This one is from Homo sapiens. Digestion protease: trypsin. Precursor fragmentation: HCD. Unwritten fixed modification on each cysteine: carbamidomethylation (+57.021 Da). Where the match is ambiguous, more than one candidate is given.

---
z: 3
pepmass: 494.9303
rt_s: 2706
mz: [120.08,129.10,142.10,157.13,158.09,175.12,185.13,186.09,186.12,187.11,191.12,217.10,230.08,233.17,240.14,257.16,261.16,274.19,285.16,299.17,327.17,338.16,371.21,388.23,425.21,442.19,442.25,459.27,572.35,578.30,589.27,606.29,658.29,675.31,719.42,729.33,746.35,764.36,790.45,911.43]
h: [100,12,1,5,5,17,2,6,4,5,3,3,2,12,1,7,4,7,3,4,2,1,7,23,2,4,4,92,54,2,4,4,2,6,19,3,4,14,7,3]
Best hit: KTN[+0.9840]NFSAFLANVR
Confidence: 70%
Could also be: KTNN[+0.9840]FSAFLANVR [30%]
Same sequence; the site is what is uncertain.
Protein match: Kinetochore protein Spc25 (SPC25, Q9HBM1)
Position in protein: 203-215
Identified fragments (best match):
F immonium	120.08
y4	459.27
y5	572.35
y3	388.23
y6	719.42
y1	175.12
b7	764.36
int. FL-CO	233.17
y3-NH3	371.21
y2-NH3	257.16
y2	274.19
b6-H2O	675.31
int. AN	186.09
y1-NH3	158.09
int. LA-CO	157.13
y4-NH3	442.25
b7-H2O	746.35
b5	606.29
int. FL	261.16
b5-NH3	589.27
b4-NH3	442.19
int. LAN	299.17
b8	911.43
int. ANV	285.16
b3-H2O	327.17
int. LA	185.13
a5	578.30
int. N[+0.9840]N	230.08
b6-H2O²⁺	338.16